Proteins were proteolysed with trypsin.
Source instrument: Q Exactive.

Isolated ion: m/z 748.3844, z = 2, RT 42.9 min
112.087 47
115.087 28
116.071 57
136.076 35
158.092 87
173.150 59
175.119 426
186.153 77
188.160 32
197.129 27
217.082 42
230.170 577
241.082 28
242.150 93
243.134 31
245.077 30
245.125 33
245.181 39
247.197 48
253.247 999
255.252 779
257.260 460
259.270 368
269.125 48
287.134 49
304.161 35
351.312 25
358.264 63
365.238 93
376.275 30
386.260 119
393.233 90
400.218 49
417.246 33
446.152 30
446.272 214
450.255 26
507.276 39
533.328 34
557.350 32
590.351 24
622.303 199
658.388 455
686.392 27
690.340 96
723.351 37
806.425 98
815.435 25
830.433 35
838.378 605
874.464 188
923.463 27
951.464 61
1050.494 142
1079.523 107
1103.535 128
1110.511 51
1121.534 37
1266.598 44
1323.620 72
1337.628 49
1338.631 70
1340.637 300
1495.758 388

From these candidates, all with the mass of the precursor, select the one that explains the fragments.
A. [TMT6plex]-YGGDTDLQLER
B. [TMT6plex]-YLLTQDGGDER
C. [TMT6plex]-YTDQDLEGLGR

A
Matched ions (b and y): 14 for A, 4 for B and 3 for C.

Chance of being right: 99%
Interpreted peaks:
m/z 175.119: y1+
m/z 304.161: y2+
m/z 417.246: y3+
m/z 658.388: y5+
m/z 874.464: y7+
m/z 1103.535: y10+
m/z 393.233: b1+
m/z 450.255: b2+
m/z 507.276: b3+
m/z 622.303: b4+
m/z 723.351: b5+
m/z 838.378: b6+
m/z 951.464: b7+
m/z 1079.523: b8+
m/z 158.092: y1-NH3+
m/z 287.134: y2-NH3+
m/z 400.218: y3-NH3+
m/z 365.238: a1+
m/z 923.463: a7+
m/z 1495.758: precursor+
m/z 112.087: imm(R-NH3)
m/z 136.076: imm(Y)
m/z 230.170: intact tag